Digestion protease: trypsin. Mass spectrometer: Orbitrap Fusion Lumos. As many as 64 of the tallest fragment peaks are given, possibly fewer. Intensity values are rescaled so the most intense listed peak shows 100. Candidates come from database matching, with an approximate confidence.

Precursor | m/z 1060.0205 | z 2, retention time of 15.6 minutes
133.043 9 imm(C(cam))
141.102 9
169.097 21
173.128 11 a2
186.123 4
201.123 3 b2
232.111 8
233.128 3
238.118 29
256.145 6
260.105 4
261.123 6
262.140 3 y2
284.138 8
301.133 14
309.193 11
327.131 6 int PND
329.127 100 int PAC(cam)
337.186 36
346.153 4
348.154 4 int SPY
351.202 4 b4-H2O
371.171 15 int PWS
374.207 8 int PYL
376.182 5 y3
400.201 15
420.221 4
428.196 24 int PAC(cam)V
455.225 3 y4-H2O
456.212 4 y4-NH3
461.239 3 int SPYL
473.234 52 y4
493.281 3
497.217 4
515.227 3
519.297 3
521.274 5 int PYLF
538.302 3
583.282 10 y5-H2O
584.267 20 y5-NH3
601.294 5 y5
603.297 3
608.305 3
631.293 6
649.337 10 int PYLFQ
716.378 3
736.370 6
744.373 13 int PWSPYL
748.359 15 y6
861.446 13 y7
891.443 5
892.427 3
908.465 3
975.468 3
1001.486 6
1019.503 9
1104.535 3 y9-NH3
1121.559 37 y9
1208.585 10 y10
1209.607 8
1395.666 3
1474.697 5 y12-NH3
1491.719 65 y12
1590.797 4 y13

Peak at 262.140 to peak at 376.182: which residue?
Taking the difference yields 114.042, in agreement with asparagine (N), residue mass 114.043.

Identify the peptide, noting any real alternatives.
SIPAC(cam)VPWSPYLFQPNDK
Conf.: high
Not ruled out: -